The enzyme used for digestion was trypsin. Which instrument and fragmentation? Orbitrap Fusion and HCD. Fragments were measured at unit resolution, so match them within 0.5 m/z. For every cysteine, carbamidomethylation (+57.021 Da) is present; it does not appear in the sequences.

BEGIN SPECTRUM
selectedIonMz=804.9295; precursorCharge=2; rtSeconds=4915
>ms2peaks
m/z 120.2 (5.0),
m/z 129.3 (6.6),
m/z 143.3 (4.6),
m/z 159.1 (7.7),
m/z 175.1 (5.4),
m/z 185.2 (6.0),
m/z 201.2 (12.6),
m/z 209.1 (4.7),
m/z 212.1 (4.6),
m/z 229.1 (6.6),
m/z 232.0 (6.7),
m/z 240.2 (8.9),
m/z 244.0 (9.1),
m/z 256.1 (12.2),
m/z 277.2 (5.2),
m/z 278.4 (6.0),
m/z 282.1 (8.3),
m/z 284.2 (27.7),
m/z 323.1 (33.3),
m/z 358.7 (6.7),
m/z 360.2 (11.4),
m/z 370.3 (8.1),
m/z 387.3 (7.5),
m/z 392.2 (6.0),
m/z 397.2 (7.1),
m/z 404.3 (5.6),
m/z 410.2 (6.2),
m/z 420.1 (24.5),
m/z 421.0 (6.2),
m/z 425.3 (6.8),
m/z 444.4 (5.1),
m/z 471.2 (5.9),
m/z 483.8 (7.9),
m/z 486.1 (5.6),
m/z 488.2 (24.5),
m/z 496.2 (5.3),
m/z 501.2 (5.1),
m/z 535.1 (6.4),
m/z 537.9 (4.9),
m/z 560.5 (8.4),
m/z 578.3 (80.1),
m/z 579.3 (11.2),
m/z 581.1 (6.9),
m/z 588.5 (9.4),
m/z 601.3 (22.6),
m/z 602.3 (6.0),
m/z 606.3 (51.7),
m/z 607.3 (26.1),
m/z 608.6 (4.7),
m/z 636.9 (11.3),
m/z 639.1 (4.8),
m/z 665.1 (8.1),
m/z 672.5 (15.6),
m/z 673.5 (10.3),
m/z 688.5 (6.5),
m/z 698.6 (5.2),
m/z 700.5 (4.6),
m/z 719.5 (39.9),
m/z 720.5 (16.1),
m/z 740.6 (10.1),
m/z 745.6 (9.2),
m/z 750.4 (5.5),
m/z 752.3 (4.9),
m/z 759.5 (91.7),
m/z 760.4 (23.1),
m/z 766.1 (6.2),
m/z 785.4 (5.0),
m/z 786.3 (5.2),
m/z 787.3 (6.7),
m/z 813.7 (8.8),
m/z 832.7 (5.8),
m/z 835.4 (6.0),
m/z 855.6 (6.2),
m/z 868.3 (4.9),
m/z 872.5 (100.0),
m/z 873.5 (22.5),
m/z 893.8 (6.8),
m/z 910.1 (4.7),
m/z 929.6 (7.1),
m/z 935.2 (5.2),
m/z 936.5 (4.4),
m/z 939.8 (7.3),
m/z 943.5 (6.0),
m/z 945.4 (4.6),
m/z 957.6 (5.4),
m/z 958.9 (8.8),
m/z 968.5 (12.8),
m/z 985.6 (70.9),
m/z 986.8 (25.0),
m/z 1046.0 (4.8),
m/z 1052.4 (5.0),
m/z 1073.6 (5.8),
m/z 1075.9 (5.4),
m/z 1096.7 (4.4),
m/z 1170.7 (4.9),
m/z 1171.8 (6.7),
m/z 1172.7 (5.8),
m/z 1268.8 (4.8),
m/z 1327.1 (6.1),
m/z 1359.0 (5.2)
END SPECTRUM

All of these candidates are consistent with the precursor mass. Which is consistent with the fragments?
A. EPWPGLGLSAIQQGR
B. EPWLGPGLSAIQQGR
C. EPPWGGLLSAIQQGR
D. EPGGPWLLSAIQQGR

D - EPGGPWLLSAIQQGR.

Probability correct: 0.99
Annotated peaks:
* 175.1 = y1
* 360.2 = y3
* 488.2 = y4
* 601.3 = y5
* 672.5 = y6
* 759.5 = y7
* 872.5 = y8
* 985.6 = y9
* 1171.8 = y10
* 1268.8 = y11
* 740.6 = y14^2
* 284.2 = b3
* 471.2 = y4-17
* 968.5 = y9-17
* 209.1 = b2-18
* 323.1 = b4-18
* 420.1 = b5-18
* 606.3 = b6-18
* 719.5 = b7-18
* 256.1 = a3
* 410.2 = a5
* 159.1 = W immonium
* 421.0 = b5-18 iso1
* 602.3 = y5 iso1
* 607.3 = b6-18 iso1
* 720.5 = b7-18 iso1
* 760.4 = y7 iso1
* 873.5 = y8 iso1
* 986.8 = y9 iso1
* 1172.7 = y10 iso1